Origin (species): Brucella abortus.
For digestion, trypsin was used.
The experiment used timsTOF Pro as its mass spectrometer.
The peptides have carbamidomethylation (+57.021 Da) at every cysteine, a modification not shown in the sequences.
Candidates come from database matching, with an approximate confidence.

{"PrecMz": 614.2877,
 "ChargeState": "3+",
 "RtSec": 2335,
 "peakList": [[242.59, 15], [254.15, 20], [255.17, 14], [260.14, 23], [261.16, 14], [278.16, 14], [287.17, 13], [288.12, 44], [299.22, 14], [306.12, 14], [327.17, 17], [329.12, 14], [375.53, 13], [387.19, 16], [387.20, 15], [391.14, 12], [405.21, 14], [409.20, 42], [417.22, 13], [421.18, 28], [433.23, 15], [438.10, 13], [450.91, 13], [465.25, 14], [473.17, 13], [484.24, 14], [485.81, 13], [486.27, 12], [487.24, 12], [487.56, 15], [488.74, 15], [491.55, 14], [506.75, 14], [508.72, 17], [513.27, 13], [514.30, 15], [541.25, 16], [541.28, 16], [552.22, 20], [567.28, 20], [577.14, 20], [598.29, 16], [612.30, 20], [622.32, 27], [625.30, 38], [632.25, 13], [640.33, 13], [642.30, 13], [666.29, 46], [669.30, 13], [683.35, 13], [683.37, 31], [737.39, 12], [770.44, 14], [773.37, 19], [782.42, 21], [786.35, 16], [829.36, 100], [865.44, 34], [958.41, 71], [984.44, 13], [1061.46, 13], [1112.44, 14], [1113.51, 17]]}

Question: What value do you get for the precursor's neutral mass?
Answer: Neutral mass: 1839.841 Da; formula: (m/z − 1.00728) × 3.

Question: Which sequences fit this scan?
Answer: GPVSAEVAATEYEQMMK
Confidence: firm, 99%

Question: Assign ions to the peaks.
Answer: {"y2": 278.16, "y3": 409.20, "y5": 666.29, "y6": 829.36, "y7": 958.41, "b3": 254.15, "b6": 541.28, "b7": 640.33, "b9": 782.42, "y2-H2O": 260.14, "y11-NH3++": 642.30, "b7-H2O": 622.32, "b10-H2O": 865.44, "a6": 513.27, "internal VSAE": 387.19}

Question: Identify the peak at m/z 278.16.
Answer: The ion y2 accounts for m/z 278.16: the last 2 residues (MK), charge 1+.

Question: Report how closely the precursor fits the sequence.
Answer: The theoretical value, m/z 614.2867, yields a relative error of +1.6 ppm.

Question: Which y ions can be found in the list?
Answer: y2, y3, y5, y6 and y7.

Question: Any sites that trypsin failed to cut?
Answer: None present.